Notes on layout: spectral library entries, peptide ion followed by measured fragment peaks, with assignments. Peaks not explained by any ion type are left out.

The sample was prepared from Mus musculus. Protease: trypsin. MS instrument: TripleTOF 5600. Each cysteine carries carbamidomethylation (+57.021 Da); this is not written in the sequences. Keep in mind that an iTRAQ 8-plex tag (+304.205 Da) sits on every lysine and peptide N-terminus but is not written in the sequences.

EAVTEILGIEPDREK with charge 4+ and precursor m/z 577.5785
143.117, 19 [internal AV-CO]
171.113, 10 [internal AV]
203.104, 7 [internal TE-CO]
231.097, 15 [internal TE]
305.210, 10 [intact tag]
434.251, 65 [b(1)]
451.314, 16 [y(1)]
477.293, 12 [a(2)]
505.288, 83 [b(2)]
595.841, 8 [y(7)²⁺]
604.356, 46 [b(3)]
687.393, 12 [b(4)-H2O]
705.406, 21 [b(4)]
736.457, 14 [y(3)]
806.453, 15 [a(5)]
816.441, 17 [b(5)-H2O]
834.449, 100 [b(5)]
947.534, 47 [b(6)]
1077.575, 13 [y(6)]
1247.685, 88 [y(8)]
1360.768, 37 [y(9)]
1473.853, 8 [y(10)]
Confidence: 0.99

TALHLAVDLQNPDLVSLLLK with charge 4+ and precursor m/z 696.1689
110.073, 41 [H immonium]
213.087, 48 [internal PD]
326.172, 19 [internal PDL]
364.223, 48 [b(4)²⁺]
451.314, 100 [y(1)]
456.289, 25 [b(6)²⁺]
459.278, 17 [b(2)-H2O]
477.289, 23 [b(2)]
564.405, 37 [y(2)]
590.379, 83 [b(3)]
677.484, 35 [y(3)]
727.436, 44 [b(4)]
840.526, 33 [b(5)]
877.597, 25 [y(5)]
1010.618, 21 [b(7)]
1125.655, 19 [b(8)]
1366.787, 42 [b(10)]
1480.832, 44 [b(11)]
1692.923, 37 [b(13)]
Confidence: 0.99